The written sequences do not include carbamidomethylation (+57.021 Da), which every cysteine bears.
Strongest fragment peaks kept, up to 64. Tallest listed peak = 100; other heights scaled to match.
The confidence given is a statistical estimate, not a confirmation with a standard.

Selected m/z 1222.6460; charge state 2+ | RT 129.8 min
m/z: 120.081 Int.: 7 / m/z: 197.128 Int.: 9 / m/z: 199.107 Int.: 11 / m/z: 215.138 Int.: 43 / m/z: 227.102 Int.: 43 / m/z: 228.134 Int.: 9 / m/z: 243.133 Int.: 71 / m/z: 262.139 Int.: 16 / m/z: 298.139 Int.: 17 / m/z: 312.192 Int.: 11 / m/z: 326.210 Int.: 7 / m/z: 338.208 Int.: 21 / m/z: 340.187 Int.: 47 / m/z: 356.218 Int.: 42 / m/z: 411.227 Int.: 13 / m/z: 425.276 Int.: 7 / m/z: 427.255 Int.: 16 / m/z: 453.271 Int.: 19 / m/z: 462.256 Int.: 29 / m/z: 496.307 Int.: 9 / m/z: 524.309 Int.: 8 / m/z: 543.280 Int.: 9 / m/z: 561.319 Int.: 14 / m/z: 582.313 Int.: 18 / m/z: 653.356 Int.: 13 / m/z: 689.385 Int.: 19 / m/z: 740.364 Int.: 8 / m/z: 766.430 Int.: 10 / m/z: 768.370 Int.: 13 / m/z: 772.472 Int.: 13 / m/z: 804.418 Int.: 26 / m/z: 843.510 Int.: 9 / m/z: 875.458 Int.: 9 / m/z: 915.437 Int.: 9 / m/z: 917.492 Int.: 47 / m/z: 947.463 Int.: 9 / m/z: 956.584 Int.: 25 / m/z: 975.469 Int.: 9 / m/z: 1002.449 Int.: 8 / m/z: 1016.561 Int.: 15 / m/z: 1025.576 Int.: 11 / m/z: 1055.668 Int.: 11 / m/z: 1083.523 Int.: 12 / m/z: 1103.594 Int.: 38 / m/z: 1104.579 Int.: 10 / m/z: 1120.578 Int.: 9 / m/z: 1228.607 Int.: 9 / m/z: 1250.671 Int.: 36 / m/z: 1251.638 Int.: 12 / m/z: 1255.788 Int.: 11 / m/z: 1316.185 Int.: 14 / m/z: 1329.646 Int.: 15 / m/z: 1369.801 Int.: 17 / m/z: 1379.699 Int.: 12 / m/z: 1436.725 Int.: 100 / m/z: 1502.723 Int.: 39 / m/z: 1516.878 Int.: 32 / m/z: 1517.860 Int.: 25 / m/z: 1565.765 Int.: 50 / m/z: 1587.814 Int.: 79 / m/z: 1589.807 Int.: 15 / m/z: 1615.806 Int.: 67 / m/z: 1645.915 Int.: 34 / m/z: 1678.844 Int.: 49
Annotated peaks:
ion	m/z
y2 +DK	262.139
y4 +SI	462.256
y5 +V	561.319
y6 +Q	689.385
y7 +D	804.418
y8 +L	917.492
y9 +V	1016.561
y10 +S	1103.594
y11 +F	1250.671
y12 +E	1379.699
y13 +G	1436.725
y14 +E	1565.765
y15 +I	1678.844
b2 +EI	243.133
b3 +I	356.218
b4 +A	427.255
b5 +P	524.309
b6 +E	653.356
b7 +I	766.430
b3-18	338.208
a2	215.138
PE-28 internal	199.107
PE internal	227.102
QV internal	228.134
APE internal	298.139
PEI internal	340.187
PEII internal	453.271
PEIIE internal	582.313
F immonium	120.081
Interpretation: EIIAPEIIEGEFSVLDQVSIDK
Estimated confidence: confident
Other possibilities: none
PTMs: none; Explained intensity: 59%; Bond coverage: 18 of 21; Neutral mass: 2443.277 Da; Specificity: one end was not made by the enzyme

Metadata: The sample derives from Staphylococcus aureus. Digested with trypsin. Spectra were acquired on Orbitrap Fusion Lumos.